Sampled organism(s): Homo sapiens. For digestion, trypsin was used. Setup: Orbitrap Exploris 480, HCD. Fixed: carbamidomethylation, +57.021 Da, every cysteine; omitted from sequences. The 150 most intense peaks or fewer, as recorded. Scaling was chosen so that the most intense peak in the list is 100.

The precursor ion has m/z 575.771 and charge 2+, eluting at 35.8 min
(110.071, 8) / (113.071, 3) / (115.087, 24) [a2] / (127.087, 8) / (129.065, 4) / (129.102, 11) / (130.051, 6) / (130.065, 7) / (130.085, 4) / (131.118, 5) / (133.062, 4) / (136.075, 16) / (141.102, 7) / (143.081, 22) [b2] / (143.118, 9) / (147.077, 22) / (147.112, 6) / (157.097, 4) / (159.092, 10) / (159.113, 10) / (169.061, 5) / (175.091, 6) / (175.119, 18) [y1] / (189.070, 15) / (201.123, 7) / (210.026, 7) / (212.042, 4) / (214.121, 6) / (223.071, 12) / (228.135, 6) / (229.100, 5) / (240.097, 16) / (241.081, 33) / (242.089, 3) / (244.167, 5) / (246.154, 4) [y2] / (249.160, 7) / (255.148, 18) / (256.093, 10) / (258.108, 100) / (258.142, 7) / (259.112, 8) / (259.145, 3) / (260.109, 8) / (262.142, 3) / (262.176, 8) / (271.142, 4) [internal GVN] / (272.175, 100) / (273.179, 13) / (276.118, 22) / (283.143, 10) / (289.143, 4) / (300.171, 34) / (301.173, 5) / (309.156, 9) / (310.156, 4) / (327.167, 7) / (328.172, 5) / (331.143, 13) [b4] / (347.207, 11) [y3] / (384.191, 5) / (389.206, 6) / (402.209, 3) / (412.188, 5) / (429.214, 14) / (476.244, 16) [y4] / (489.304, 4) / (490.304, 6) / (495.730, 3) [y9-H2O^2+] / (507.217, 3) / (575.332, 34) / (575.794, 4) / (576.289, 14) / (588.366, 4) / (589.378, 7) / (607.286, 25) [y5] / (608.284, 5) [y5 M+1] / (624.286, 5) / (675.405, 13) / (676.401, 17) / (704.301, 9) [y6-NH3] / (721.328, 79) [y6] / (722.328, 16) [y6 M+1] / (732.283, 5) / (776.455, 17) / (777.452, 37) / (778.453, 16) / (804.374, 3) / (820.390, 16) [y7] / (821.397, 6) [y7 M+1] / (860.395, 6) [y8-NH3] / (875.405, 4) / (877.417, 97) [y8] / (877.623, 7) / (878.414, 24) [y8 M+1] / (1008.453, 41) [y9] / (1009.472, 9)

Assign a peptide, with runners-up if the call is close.
AAMGVNMETAR
Conf.: very strong, 99%

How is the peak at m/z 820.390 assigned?
That's y7 at m/z 820.390, in other words the last 7 residues (VNMETAR), charge 1+.

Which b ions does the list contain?
b2 and b4.

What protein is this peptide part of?
V-type proton ATPase subunit B, kidney isoform (ATP6V1B1, P15313), residues 226 to 236 (not unique: other genes encoding it, 1).